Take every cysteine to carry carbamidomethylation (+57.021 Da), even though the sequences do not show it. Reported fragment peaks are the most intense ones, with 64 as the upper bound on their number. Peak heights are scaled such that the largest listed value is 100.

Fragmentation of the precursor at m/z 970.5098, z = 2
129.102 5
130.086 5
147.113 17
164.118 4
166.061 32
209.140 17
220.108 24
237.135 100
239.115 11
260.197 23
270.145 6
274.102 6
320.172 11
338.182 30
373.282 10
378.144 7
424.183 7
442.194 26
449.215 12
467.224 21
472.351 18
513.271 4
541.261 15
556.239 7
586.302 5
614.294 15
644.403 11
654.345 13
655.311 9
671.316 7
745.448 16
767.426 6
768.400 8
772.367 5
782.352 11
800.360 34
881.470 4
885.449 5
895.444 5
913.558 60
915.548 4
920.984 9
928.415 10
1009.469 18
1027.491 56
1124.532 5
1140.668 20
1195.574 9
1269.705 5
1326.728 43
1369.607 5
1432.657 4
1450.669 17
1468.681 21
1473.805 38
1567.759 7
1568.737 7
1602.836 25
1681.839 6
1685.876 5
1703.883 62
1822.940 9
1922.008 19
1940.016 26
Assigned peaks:
147.113,y1
260.197,y2
373.282,y3
472.351,y4
644.403,y6
745.448,y7
1140.668,y11
1269.705,y12
1326.728,y13
1473.805,y14
1602.836,y15
1703.883,y16
920.984,y17++
237.135,b2
338.182,b3
467.224,b4
614.294,b5
671.316,b6
800.360,b7
1027.491,b9
1124.532,b10
1195.574,b11
1468.681,b14
1567.759,b15
129.102,y1-H2O
130.086,y1-NH3
1685.876,y16-H2O
1822.940,y17-H2O
320.172,b3-H2O
449.215,b4-H2O
782.352,b7-H2O
895.444,b8-H2O
1009.469,b9-H2O
1450.669,b14-H2O
209.140,a2
586.302,a5
772.367,a7
1940.016,p
239.115,HT internal
270.145,PAT internal
274.102,TGD internal
442.194,PATGD internal
541.261,PATGDV internal
Possible sequences:
1) VHTEFGEINPATGDVIIK, 99%
Formula: C87H138N22O28
Theoretical neutral mass: 1939.0051 Da
Precursor error: -0.0 ppm
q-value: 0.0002
Neutral mass: 1939.005 Da
Order taken from the database: I8-N9, G13-D14

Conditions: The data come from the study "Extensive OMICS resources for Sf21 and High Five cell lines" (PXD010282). Species in the dataset: Spodoptera frugiperda and Trichoplusia ni. enzyme=trypsin. These are deconvoluted peaks, so an ion of higher charge, the precursor included, can appear at its 1+ m/z.